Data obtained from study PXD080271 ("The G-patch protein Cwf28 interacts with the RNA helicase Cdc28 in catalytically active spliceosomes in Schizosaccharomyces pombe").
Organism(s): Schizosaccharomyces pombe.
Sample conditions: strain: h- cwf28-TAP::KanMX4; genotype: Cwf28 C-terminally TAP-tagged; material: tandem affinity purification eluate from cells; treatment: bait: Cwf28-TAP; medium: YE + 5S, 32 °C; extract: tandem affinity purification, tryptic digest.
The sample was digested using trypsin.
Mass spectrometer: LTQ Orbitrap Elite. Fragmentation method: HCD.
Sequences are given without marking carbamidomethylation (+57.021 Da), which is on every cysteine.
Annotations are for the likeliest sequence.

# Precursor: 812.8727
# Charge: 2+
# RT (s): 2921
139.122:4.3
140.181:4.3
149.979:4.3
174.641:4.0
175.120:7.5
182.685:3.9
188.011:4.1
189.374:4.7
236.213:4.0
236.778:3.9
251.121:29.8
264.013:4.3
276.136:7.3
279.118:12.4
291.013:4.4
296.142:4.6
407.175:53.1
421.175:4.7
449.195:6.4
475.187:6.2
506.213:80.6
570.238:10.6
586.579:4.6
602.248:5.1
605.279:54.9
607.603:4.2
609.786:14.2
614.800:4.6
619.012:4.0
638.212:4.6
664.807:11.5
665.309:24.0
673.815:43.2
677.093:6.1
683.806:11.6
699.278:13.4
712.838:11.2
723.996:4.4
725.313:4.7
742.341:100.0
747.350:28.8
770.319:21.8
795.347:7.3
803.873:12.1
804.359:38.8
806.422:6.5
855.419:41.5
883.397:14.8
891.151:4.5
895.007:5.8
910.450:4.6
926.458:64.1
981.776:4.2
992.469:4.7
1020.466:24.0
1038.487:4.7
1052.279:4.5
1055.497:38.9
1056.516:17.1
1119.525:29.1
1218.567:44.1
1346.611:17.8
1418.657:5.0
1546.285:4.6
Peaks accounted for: 175.12 y1+ +R | 449.20 y3+ +CN | 506.21 y4+ +G | 605.28 y5+ +V | 742.34 y6+ +H | 855.42 y7+ +L | 926.46 y8+ +A | 1055.50 y9+ +E | 1218.57 y10+ +Y | 609.79 y10++ | 1346.61 y11+ +Q | 673.82 y11++ | 747.35 y12++ +F | 279.12 b2+ +MF | 407.18 b3+ +Q | 570.24 b4+ +Y | 699.28 b5+ +E | 770.32 b6+ +A | 883.40 b7+ +L | 1020.47 b8+ +H | 1119.53 b9+ +V | 725.31 y6-NH3+ | 1038.49 y9-NH3+ | 664.81 y11-H2O++ | 665.31 y11-NH3++ | 251.12 a2+ | 992.47 a8+ | 803.87 parent-H2O++ | 804.36 parent-NH3++ | 276.14 FQ internal
Proposed peptide: MFQYEALHVGCNR
Match confidence: 0.99
Elemental formula: C70H105N21O20S2 | Precursor mass error: +1.4 ppm | Explained intensity: 82% | Backbone bonds with an ion: 11 of 12 | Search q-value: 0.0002 | From protein: Elongator complex protein 2 (elp2, O94533) | Position in protein: 1-13 | Order not shown by the fragments: C11-N12